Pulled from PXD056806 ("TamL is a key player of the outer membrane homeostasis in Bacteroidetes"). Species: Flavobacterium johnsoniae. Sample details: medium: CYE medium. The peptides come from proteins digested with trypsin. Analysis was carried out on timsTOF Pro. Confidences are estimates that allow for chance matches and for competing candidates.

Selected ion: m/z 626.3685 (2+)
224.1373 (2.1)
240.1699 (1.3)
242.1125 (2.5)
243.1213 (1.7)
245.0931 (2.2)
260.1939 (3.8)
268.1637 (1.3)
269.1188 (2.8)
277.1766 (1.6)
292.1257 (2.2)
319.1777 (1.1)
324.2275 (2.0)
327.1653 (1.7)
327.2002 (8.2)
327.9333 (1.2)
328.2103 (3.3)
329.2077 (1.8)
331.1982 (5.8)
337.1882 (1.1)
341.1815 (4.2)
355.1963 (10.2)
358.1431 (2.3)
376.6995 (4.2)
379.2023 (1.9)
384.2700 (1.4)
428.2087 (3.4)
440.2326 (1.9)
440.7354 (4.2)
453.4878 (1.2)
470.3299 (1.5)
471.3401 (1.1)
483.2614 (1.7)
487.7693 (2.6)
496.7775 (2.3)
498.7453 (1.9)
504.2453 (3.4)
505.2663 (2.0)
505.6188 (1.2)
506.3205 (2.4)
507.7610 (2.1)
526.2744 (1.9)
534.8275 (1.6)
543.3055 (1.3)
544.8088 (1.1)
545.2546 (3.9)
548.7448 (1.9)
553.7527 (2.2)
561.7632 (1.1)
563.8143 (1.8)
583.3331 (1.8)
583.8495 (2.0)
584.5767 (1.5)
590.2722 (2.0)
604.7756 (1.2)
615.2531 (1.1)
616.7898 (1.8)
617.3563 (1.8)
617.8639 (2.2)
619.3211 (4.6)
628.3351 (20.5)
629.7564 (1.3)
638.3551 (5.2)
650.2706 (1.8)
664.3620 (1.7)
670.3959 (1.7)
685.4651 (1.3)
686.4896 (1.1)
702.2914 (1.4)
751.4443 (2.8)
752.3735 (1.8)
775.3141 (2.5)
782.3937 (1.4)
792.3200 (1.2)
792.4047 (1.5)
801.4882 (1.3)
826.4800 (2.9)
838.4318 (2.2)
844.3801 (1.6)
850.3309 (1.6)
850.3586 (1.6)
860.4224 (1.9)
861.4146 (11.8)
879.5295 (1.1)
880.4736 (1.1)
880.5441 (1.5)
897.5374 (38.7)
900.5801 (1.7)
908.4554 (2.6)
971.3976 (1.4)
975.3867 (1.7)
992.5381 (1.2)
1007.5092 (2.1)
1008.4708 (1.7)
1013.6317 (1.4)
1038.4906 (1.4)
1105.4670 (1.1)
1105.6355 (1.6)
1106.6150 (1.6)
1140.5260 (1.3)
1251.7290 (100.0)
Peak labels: 260.1939 = y2, 470.3299 = y4, 685.4651 = y6, 897.5374 = y8, 242.1125 = b3, 355.1963 = b4, 782.3937 = b8, 440.2326 = b9²⁺, 992.5381 = b10, 496.7775 = b10²⁺, 1105.6355 = b11, 879.5295 = y8-H2O, 337.1882 = b4-H2O, 487.7693 = b10-H2O²⁺, 544.8088 = b11-NH3²⁺, 327.2002 = a4, 617.3563 = prec-H2O²⁺, 617.8639 = prec-NH3²⁺, 1251.7290 = prec, 268.1637 = internal PGI, 324.2275 = internal PII, 341.1815 = internal PDK
Peptide: SPGIPDKSPIIK
Confidence in the match: 98%
Error: -0.8 ppm | Explained intensity: 51% | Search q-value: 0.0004